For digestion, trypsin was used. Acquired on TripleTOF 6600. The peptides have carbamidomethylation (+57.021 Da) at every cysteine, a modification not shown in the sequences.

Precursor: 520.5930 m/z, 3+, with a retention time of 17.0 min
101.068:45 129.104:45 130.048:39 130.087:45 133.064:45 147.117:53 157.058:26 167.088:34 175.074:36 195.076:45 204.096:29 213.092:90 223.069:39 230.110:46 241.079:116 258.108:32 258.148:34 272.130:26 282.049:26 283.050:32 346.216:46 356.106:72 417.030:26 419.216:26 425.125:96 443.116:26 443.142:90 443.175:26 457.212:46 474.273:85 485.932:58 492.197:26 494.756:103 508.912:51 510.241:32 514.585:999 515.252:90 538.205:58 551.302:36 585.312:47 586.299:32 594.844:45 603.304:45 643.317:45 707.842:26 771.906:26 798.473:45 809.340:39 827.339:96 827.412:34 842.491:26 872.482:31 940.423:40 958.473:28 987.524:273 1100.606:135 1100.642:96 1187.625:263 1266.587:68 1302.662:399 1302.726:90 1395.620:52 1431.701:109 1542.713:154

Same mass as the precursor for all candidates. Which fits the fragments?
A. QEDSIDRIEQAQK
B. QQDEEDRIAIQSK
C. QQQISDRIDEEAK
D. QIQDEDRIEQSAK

Answer: A
Counting the matched b and y ions gives 10 for A, 1 for B, 1 for C and 1 for D.

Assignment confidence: 0.99
Peaks accounted for: 474.273 -> y(4), 603.304 -> y(5), 872.482 -> y(7), 987.524 -> y(8), 1100.606 -> y(9), 1187.625 -> y(10), 1302.662 -> y(11), 1431.701 -> y(12), 258.108 -> b(2), 643.317 -> b(11)++, 130.087 -> y(1)-NH3, 258.148 -> y(2)-NH3, 585.312 -> y(10)-H2O++, 707.842 -> y(12)-NH3++, 241.079 -> b(2)-NH3, 356.106 -> b(3)-NH3, 443.142 -> b(4)-NH3, 827.339 -> b(7)-NH3, 940.423 -> b(8)-NH3, 230.110 -> a(2), 514.585 -> parent-H2O+++